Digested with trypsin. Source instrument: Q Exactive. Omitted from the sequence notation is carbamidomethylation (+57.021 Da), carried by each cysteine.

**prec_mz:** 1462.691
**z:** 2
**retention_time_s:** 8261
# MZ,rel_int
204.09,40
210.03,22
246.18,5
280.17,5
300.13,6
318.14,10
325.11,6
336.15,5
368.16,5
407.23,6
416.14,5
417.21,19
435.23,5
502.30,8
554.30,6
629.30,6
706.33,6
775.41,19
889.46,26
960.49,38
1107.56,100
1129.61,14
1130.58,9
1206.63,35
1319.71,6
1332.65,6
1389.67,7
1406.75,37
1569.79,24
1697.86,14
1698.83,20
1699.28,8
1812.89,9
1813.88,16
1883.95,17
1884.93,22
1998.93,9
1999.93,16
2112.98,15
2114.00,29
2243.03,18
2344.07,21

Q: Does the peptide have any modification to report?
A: No modification to report.

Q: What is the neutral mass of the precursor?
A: By the relation M = (m/z − 1.00728) × 2, M is 2923.367 Da.

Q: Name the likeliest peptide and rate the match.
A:
1. FSTVFTENDADQYSLVFANCLQQVK (near certain, 99%)

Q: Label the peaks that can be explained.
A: y2 (246.18), y4 (502.30), y6 (775.41), y7 (889.46), y8 (960.49), y9 (1107.56), y10 (1206.63), y11 (1319.71), y12 (1406.75), y13 (1569.79), y14 (1697.86), y15 (1812.89), y16 (1883.95), y17 (1998.93), y18 (2112.98), b3 (336.15), b4 (435.23), b3-H2O (318.14), b4-H2O (417.21), a4 (407.23), internal NDAD (416.14), y15 isotope (1813.88), y17 isotope (1999.93), y18 isotope (2114.00)

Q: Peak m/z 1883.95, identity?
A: You are looking at y16 at m/z 1883.95, which corresponds to the last 16 residues (ADQYSLVFANCLQQVK), charge 1+.

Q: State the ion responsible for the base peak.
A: Assignment for m/z 1107.56: y9, i.e. the last 9 residues (FANCLQQVK), charge 1+.

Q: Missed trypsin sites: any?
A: Missed sites: 0.

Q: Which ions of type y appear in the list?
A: y2, y4, y6, y7, y8, y9, y10, y11, y12, y13, y14, y15, y16, y17 and y18.